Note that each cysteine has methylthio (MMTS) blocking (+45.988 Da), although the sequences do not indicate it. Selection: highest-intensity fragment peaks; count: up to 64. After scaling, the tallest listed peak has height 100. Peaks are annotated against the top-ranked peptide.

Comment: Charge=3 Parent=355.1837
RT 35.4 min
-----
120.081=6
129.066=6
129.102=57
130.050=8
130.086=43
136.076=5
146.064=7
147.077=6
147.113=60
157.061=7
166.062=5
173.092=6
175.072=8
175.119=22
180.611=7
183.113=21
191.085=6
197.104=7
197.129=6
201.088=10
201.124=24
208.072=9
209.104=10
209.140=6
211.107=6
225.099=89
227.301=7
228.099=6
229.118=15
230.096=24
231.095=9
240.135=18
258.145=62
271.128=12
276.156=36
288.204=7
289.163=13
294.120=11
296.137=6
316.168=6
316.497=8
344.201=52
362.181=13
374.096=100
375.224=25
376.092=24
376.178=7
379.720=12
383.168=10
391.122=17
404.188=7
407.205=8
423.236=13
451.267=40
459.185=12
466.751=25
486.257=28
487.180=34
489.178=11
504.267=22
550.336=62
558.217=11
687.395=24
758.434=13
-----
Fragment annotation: y1 +R (175.119); y2 +L (288.204); y3 +Y (451.267); y4 +V (550.336); y5 +H (687.395); y5++ (344.201); y6 +A (758.434); y6++ (379.720); y7++ +S (423.236); y8++ +S (466.751); a2 (191.085); internal SAH (296.137); internal SSAH (383.168); imm Y (136.076)
Call: MSSAHVYLR
Match confidence: 0.99
Lower-ranked matches: nothing close
Modified residues: none
Chemical formula: C46H74N14O13S
Calculated mass: 1062.5280 Da
Neutral mass: 1062.529 Da

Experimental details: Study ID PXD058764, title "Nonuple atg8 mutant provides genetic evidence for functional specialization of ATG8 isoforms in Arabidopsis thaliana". Source species: Arabidopsis thaliana. Conditions of this sample: strain: Col-0; material: seedlings, 7-day-old; extract: streptavidin pull-down of biotinylated proteins, on-bead trypsin digest. Cleavage enzyme: trypsin. Acquisition: HCD on Orbitrap Exploris 480.